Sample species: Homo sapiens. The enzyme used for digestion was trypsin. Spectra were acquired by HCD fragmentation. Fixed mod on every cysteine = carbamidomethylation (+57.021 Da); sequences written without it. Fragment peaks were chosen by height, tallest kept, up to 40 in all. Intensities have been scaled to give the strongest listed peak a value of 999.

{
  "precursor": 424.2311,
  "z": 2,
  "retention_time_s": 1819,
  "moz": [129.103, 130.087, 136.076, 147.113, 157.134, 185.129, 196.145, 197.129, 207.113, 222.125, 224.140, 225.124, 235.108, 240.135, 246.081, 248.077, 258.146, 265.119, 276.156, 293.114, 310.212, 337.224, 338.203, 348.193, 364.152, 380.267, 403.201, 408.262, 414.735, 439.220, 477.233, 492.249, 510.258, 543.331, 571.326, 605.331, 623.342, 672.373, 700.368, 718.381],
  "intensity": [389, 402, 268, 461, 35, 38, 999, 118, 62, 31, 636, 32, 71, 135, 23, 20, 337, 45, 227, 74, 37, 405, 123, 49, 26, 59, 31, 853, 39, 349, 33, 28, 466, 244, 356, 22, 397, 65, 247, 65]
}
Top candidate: (pyro)-QLLAYEK 0.90
Theoretical neutral mass: 846.4487 Da | Precursor mass error: -1.3 ppm | Cleavages seen: 5 of 6 | Measured neutral mass: 846.448 Da | Order not fixed by the main ion series: Q1-L2
Peak annotations: 147.113: y1, 276.156: y2, 439.220: y3, 510.258: y4, 623.342: y5, 225.124: b2, 129.103: y1-H2O, 130.087: y1-NH3, 258.146: y2-H2O, 492.249: y4-H2O, 605.331: y5-H2O, 207.113: b2-H2O, 197.129: a2, 310.212: a3, 157.134: internal-LA-CO, 185.129: internal-LA, 235.108: internal-AY, 265.119: internal-YE-CO, 293.114: internal-YE, 348.193: internal-LAY, 364.152: internal-AYE, 477.233: internal-LAYE, 136.076: immonium Y